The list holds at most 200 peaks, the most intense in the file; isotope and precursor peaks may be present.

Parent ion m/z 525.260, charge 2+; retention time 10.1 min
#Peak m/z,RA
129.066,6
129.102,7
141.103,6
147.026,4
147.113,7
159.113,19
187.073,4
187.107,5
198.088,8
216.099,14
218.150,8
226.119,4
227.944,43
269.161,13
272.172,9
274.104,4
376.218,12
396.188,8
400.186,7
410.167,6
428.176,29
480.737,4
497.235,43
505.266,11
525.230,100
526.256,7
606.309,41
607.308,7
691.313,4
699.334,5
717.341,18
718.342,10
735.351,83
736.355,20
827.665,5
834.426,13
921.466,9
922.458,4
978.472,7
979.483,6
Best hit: AGSVETESAAK - 0.99
Modified residues: none
Calculated mass: 1048.5037 Da
Matched intensity: 51%
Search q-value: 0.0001
Precursor neutral mass: 1048.505 Da
Residues the ladder does not order: S8-A9
Fragment assignments: y1 +K 147.113, y2 +A 218.150, y4 +SA 376.218, y5 +E 505.266, y6 +T 606.309, y7 +E 735.351, y8 +V 834.426, y9 +S 921.466, y10 +G 978.472, b2 +AG 129.066, b3 +S 216.099, y1-H2O 129.102, y7-H2O 717.341, y10-H2O^2+ 480.737, b3-H2O 198.088, SV-CO internal 159.113, SV internal 187.107, y6 M+1 607.308, y7-H2O M+1 718.342, y7 M+1 736.355, y10 M+1 979.483

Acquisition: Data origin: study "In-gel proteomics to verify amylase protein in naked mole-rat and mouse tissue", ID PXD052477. The study covers Mus musculus and Heterocephalus glaber. Experimental condition: extract: in-gel tryptic digest. The protein sample was treated with trypsin for digestion. Precursors were fragmented using HCD; instrument: Orbitrap Exploris 480.